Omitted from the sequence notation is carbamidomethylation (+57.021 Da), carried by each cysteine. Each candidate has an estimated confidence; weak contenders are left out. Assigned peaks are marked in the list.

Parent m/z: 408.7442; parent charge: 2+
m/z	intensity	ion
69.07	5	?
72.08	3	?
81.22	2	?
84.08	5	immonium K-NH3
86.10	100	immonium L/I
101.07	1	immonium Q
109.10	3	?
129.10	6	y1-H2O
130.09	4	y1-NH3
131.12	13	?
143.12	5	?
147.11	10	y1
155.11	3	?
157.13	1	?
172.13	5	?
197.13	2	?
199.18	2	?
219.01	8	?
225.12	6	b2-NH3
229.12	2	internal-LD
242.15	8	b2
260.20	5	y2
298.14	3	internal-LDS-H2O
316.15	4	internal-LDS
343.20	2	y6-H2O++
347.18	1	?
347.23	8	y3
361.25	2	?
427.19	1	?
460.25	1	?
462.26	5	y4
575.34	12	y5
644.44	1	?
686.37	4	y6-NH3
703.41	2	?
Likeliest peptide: IQLDSLK (confidence 99%)
Mods: none
Monoisotopic mass: 815.4753 Da
Precursor mass error: -1.7 ppm
Explained intensity: 75%
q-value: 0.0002
Source protein: Stretchin-Mlck, isoform R (Strn-Mlck, A1ZA73)
Residues: 662-668
Taxon: Drosophila melanogaster
Residues whose order the peaks leave open: I1-Q2

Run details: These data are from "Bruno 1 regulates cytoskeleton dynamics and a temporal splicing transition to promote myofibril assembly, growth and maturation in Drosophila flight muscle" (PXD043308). The sample was sourced from Drosophila melanogaster. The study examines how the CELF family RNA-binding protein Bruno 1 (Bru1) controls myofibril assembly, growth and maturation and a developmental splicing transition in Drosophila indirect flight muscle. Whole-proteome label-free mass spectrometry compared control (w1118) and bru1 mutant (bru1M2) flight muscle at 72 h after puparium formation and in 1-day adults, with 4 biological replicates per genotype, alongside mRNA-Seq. Sample details: material: flight muscle. Digested with trypsin. Fragment spectra were generated by HCD and measured on Q Exactive HF.